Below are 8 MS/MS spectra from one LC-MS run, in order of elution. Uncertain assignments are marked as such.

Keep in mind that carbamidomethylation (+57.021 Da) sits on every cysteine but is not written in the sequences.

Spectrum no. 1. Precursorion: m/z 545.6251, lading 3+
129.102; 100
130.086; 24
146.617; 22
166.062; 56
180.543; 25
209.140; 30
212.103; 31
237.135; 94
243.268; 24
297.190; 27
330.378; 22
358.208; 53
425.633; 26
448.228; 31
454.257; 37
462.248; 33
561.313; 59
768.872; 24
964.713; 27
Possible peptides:
1) VHGPGIQSGTTNKPNK [good]
Peak annotations: 358.21 [y3], 237.14 [b2], 448.23 [b5], 561.31 [b6], 129.10 [y1-H2O], 130.09 [y1-NH3], 209.14 [a2], 212.10 [int GPG]

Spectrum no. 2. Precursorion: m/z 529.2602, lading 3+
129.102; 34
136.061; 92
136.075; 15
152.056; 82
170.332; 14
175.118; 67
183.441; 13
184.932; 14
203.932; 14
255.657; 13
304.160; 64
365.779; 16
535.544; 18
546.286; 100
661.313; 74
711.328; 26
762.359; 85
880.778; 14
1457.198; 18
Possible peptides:
1) NKHEAMITDLEER [firm]
Peak annotations: 175.12 [y1], 304.16 [y2], 546.29 [y4], 661.31 [y5], 762.36 [y6], 711.33 [b6]

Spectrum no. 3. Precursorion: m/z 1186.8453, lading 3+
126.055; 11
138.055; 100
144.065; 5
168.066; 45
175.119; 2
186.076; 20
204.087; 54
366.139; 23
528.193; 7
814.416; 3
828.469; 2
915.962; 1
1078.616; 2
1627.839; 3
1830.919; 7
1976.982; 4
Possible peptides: unknown

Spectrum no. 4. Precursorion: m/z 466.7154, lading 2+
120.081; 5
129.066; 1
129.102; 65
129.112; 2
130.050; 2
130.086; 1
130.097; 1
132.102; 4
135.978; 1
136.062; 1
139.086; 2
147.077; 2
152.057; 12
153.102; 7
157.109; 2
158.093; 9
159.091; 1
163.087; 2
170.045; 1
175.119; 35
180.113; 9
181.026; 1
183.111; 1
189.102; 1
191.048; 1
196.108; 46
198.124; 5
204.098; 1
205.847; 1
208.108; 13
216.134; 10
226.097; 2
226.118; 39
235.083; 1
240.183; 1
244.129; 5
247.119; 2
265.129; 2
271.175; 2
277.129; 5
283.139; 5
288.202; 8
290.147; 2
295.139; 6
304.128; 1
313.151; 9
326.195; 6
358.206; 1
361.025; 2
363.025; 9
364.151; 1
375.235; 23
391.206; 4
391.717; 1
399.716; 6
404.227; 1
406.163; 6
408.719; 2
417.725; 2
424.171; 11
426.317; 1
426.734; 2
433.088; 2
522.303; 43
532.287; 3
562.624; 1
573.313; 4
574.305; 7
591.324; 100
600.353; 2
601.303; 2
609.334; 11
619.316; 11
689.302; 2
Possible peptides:
1) KDS(+79.97)SFIR [tentative]
Peak annotations: 175.12 [y1], 288.20 [y2], 522.30 [y4], 689.30 [y5], 244.13 [b2], 157.11 [y1-H2O], 158.09 [y1-NH3], 271.18 [y2-NH3], 591.32 [y5-H3PO4], 226.12 [b2-H2O], 313.15 [b3-H3PO4], 216.13 [a2], 417.73 [parent-H3PO4++], 120.08 [immonium F], 129.11 [immonium R]

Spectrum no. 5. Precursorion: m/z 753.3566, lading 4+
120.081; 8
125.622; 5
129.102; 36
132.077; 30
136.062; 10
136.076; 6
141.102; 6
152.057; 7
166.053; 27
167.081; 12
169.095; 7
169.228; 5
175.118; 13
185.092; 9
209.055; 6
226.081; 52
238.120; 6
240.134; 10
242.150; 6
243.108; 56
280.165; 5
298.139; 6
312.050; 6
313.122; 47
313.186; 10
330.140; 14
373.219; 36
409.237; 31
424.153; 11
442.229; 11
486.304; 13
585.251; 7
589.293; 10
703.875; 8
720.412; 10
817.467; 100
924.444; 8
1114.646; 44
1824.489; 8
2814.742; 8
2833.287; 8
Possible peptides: not identified

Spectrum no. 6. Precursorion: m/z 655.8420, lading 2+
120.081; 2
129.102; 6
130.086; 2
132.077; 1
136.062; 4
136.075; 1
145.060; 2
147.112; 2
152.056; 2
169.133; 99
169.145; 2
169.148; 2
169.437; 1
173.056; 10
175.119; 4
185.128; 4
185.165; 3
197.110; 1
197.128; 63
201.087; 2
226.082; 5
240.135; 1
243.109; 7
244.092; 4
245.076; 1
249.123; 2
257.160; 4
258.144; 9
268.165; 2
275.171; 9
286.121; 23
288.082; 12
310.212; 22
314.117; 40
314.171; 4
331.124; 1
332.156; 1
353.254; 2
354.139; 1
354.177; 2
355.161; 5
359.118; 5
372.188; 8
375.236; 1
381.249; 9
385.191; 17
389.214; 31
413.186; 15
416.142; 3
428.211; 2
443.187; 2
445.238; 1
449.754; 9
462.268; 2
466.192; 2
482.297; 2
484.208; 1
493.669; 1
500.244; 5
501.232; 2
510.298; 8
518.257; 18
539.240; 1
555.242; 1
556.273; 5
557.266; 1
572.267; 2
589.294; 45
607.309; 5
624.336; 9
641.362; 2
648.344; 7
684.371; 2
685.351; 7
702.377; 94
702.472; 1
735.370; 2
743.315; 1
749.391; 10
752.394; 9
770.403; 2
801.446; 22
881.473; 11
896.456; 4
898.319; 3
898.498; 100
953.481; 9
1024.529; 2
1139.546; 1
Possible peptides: none found

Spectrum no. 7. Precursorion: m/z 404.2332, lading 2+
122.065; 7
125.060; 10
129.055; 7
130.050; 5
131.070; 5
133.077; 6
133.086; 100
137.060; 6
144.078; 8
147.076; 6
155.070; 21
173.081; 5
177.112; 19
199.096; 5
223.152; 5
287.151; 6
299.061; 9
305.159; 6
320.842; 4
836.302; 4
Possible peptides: no peptide assigned

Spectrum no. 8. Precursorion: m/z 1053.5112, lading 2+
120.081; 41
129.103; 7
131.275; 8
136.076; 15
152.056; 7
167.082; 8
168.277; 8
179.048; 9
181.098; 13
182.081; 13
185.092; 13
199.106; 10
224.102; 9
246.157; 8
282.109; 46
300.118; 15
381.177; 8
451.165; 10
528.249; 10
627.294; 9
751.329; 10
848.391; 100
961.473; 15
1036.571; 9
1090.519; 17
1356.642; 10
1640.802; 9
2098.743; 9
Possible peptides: no confident match

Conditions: Species of origin: Mus musculus. Sample details: material: CD11b+ myeloid bone marrow cells; genotype: Ptpn11 D61G heterozygous; time: 2 h; medium: serum-free medium; extract: TiO2-enriched phosphopeptides. The peptides come from proteins digested with trypsin. The instrument used was Q Exactive.